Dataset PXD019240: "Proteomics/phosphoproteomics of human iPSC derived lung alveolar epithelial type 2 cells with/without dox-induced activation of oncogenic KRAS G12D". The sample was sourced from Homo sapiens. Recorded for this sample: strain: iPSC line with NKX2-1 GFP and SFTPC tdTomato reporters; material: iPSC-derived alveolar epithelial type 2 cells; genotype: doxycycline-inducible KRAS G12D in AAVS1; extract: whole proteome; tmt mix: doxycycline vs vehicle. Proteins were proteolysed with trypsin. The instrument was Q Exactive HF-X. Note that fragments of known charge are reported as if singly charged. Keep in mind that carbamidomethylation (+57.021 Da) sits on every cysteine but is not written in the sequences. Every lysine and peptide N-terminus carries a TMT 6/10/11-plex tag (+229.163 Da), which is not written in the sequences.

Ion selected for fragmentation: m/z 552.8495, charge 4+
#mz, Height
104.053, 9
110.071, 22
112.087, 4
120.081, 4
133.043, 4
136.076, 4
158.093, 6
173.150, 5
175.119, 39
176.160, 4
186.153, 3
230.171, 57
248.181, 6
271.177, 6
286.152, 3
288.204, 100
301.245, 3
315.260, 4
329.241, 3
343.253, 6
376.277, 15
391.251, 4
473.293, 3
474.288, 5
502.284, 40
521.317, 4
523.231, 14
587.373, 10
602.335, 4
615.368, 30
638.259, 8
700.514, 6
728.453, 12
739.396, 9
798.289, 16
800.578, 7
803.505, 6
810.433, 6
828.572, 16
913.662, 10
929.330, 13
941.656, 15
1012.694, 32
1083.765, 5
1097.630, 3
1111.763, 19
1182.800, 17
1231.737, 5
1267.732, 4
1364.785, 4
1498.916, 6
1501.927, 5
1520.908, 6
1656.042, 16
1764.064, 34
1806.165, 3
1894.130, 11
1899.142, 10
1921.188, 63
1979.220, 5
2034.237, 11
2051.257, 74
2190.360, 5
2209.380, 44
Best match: LKQLAVAHEKDIR
Conf.: 0.99
Chemical formula: C91[13C]12H177N24[15N]3O25 | Calculated mass: 2207.3723 Da | Bonds covered: 10 of 12 | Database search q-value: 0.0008 | Protein: Electron transfer flavoprotein-ubiquinone oxidoreductase, mitochondrial (ETFDH, Q16134) | Precursor neutral mass: 2207.369 Da
Interpreted peaks:
* 288.204 = y2
* 1921.188 = b11
* 230.171 = intact tag
* 175.119 = y1
* 1012.694 = b5
* 110.071 = immonium H
* 1111.763 = b6
* 1182.800 = b7
* 828.572 = b3
* 941.656 = b4
* 913.662 = a4
* 739.396 = int(HEKD)
* 800.578 = a3
* 158.093 = y1-NH3
* 343.253 = b1
* 700.514 = b2
* 271.177 = y2-NH3
* 1083.765 = a6
* 1267.732 = y9
* 602.335 = int(EKD)
* 112.087 = immonium R-NH3
* 315.260 = a1
* 473.293 = int(KD)
* 1097.630 = y7
* 1806.165 = b10